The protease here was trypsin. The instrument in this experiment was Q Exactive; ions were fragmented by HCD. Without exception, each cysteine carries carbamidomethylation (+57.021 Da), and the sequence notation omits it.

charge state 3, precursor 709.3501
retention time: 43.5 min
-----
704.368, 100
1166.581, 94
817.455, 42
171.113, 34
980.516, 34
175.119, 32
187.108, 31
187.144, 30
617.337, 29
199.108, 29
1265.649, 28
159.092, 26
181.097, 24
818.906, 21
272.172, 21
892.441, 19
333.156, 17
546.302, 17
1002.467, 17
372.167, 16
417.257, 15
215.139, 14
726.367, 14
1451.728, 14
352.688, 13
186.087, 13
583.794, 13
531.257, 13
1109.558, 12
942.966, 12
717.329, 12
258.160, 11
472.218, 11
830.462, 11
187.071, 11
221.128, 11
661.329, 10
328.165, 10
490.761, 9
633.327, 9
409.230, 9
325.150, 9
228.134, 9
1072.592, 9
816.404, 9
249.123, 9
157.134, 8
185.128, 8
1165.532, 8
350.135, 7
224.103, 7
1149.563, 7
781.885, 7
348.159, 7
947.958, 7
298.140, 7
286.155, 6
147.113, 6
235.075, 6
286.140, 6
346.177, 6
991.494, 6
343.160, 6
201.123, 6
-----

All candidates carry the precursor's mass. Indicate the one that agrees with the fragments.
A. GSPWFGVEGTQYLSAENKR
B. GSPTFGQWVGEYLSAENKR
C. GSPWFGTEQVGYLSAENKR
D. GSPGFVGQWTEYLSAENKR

Answer: B (GSPTFGQWVGEYLSAENKR). Series b and y, matched ions: 12 for A, 22 for B, 12 for C and 13 for D.

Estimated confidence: near certain, 99%
Matched peaks: 704.368 y6, 1166.581 y10, 817.455 y7, 171.113 internal PT-CO, 980.516 y8, 175.119 y1, 617.337 y5, 199.108 internal PT, 1265.649 y11, 159.092 W immonium, 181.097 internal PT-H2O, 818.906 y14(2+), 892.441 y15(2+), 333.156 internal FGQ, 546.302 y4, 372.167 internal GQW, 417.257 y3, 726.367 y12(2+), 1451.728 y12, 352.688 y6(2+), 186.087 internal GQ, 583.794 y10(2+), 531.257 internal PTFGQ, 1109.558 y9, 942.966 y16(2+), 258.160 internal WV-CO, 472.218 b5-H2O, 187.071 internal GE, 221.128 internal TF-CO, 661.329 y17(3+), 328.165 internal PTF-H2O, 490.761 y8(2+), 633.327 y11(2+), 409.230 y7(2+), 325.150 b4-H2O, 249.123 internal TF, 350.135 internal GEY, 224.103 b3-H2O, 1149.563 y10-NH3, 781.885 y13-NH3(2+), 286.155 internal WV, 286.140 internal SPT, 346.177 internal PTF, 991.494 y17(2+), 343.160 b4, 201.123 internal LS